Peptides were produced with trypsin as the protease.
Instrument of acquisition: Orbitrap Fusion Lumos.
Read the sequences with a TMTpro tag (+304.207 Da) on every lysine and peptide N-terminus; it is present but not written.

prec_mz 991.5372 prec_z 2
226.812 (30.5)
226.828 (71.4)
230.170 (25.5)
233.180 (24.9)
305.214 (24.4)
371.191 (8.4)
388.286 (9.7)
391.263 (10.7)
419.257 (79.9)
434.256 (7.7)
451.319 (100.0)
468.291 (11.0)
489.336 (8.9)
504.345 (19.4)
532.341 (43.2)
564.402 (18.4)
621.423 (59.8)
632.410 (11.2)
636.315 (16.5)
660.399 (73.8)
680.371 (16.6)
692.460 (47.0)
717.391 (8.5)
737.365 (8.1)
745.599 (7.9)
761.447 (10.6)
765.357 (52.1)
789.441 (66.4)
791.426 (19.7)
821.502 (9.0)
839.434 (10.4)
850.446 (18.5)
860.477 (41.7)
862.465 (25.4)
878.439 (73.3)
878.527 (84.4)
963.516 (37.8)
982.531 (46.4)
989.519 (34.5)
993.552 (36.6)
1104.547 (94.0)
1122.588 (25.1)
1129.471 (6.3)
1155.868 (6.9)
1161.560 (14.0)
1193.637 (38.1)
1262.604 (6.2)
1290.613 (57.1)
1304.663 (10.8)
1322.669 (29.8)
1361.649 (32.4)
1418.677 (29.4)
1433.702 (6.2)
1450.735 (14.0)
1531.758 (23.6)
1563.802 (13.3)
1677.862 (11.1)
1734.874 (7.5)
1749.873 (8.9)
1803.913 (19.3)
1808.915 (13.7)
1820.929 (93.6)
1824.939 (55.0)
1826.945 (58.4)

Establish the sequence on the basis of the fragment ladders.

Since the precursor at m/z 991.5372 has charge 2+, its neutral mass is 1981.060 Da.

From the C-terminus, the y series, with water plus one proton (19.018) as its origin:
y1 451.319: +432.301 = K(+304.21)
y2 564.402: +113.083 = L/I
y3 621.423: +57.021 = G
y4 692.460: +71.037 = A
y5 821.502: +129.042 = E
y6 878.527: +57.025 = G
y7 993.552: +115.025 = D
y8 1122.588: +129.036 = E
y9 1193.637: +71.049 = A
y10 1322.669: +129.032 = E
y11 1450.735: +128.066 = Q
y12 1563.802: +113.067 = L/I
Beyond the last y ion, up to the whole peptide (MH+): 418.27 = N with the terminal +304.21

Stepping through the b ions from the N-terminus, beginning from a proton (1.007):
b1 419.257: +418.250 = N with the terminal +304.21
b2 532.341: +113.084 = L/I
b3 660.399: +128.058 = Q
b4 789.441: +129.042 = E
b5 860.477: +71.036 = A
b6 989.519: +129.042 = E
b7 1104.547: +115.028 = D
b8 1161.560: +57.013 = G
b9 1290.613: +129.053 = E
b10 1361.649: +71.036 = A
b11 1418.677: +57.028 = G
b12 1531.758: +113.081 = L/I
From: last b ion; to: whole peptide (MH+ - H2O); difference: 432.30 = K(+304.21)

So the match is NLQEAEDGEAGLK, and its mass works out to 1981.061 Da. The masses do not tell L from I, so that choice is not read from the ladders.

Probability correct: 99%
Interpreted peaks:
  451.319 y1
  564.402 y2
  621.423 y3
  692.460 y4
  821.502 y5
  878.527 y6
  993.552 y7
  1122.588 y8
  1193.637 y9
  1322.669 y10
  1450.735 y11
  1563.802 y12
  419.257 b1
  532.341 b2
  660.399 b3
  789.441 b4
  860.477 b5
  989.519 b6
  1104.547 b7
  1161.560 b8
  1290.613 b9
  1361.649 b10
  1418.677 b11
  1531.758 b12
  1304.663 y10-H2O
  1433.702 y11-NH3
  391.263 a1
  504.345 a2
  632.410 a3
  761.447 a4
  982.531 precursor-H2O²⁺
  371.191 LQE internal
  305.214 whole tag